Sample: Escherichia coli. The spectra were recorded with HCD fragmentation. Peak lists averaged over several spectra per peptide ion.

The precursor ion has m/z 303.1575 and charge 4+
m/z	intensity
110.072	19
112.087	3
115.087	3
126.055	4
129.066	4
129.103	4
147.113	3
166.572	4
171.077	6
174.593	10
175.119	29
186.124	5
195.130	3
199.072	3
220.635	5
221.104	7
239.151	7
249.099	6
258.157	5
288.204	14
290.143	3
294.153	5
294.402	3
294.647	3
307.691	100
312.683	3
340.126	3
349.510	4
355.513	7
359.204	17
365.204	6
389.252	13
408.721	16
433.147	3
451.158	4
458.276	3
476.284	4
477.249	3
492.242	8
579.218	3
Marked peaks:
307.691 → y5 2+
175.119 → y1
110.072 → H immonium
359.204 → y3
408.721 → y7 2+
365.204 → y6 2+
258.157 → y4 2+
340.126 → internal HSD
112.087 → R-NH3 immonium
579.218 → b5-NH3
477.249 → y8 2+
Proposed sequence: QQHSDVRPSR
Confidence: confident, 99%
Modifications: none | Chemical formula: C48H80N20O17 | Theoretical neutral mass: 1208.6010 Da | Intensity explained: 58% | Bond coverage: 7 of 9 | Source protein: Uncharacterized protein YjbR (yjbR, P0AF50) | Protein positions: 62-71 | Taxon: Escherichia coli